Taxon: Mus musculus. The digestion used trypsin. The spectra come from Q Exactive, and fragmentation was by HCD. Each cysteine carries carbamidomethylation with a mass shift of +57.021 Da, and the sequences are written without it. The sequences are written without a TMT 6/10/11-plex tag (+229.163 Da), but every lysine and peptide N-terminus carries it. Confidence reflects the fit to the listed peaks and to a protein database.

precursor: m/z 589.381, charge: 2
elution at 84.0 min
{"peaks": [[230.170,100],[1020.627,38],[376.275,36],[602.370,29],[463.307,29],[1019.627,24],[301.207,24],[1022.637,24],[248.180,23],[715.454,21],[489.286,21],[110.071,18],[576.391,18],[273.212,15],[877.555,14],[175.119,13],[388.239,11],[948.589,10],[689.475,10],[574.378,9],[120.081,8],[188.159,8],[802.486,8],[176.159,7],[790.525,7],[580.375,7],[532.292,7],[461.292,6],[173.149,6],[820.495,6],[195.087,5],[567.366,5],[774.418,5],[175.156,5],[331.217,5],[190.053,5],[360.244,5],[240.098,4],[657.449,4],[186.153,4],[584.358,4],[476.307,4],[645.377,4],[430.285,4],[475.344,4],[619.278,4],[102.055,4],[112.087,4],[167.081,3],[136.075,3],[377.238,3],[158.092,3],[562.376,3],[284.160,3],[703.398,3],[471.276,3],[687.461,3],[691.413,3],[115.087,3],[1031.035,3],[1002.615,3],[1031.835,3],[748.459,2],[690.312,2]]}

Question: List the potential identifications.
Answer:
  ASTLLSK - 99%

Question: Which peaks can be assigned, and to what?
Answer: {"y1": 376.275, "y2": 463.307, "y3": 576.391, "y4": 689.475, "y5": 790.525, "y6": 877.555, "b1": 301.207, "b2": 388.239, "b3": 489.286, "b4": 602.370, "b5": 715.454, "b6": 802.486, "b3-H2O": 471.276, "b4-H2O": 584.358, "a1": 273.212, "a2": 360.244, "a3": 461.292, "a4": 574.378, "a5": 687.461, "parent-H2O++": 580.375, "cleaved tag": 230.170}

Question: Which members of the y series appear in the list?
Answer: y1, y2, y3, y4, y5 and y6.

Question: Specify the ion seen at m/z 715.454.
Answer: What appears at m/z 715.454 is b5, namely the first 5 residues (ASTLL), charge 1+.